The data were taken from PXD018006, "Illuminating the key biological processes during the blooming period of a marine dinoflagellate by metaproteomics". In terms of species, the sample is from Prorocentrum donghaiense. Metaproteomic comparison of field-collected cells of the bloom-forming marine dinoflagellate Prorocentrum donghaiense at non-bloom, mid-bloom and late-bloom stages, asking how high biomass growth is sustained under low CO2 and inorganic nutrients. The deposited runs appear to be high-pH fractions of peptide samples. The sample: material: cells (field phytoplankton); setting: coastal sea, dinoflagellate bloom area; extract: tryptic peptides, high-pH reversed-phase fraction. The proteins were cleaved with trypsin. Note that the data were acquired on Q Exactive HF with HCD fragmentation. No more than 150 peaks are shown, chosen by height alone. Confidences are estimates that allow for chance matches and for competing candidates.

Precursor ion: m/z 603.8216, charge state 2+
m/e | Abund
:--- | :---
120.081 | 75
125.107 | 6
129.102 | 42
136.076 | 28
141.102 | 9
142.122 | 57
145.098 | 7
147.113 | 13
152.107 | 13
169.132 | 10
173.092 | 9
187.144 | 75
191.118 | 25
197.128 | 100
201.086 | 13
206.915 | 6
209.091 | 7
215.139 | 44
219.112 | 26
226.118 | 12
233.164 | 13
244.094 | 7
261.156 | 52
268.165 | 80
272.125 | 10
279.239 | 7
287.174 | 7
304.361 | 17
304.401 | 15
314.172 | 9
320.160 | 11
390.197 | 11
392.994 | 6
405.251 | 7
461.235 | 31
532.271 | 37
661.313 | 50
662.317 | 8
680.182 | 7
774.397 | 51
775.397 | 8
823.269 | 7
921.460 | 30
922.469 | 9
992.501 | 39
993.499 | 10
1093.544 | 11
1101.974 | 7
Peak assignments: 120.08 F immonium, 129.10 y1-18, 145.10 internal TA-28, 147.11 y1, 173.09 internal TA, 187.14 a2, 191.12 internal AF-28, 197.13 b2-18, 201.09 internal EA, 215.14 b2, 219.11 internal AF, 244.09 internal EN, 261.16 y2, 268.17 b3-18, 272.13 internal EAA, 314.17 internal IEA, 320.16 internal TAF, 390.20 y3, 461.24 y4, 532.27 y5, 661.31 y6, 662.32 y6+i, 774.40 y7, 775.40 y7+i, 921.46 y8, 922.47 y8+i, 992.50 y9, 993.50 y9+i, 1093.54 y10
Top hit: LTAFIEAAENK
Assignment confidence: 0.99
Mods: none | Chemical formula: C54H87N13O18 | Calculated monoisotopic mass: 1205.6292 Da | Bond coverage: 10 of 10 | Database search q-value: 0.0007 | From protein: Uncharacterized protein (PCOR1329_LOCUS37099, A0ABN9TAG7) | Residues whose order the peaks leave open: none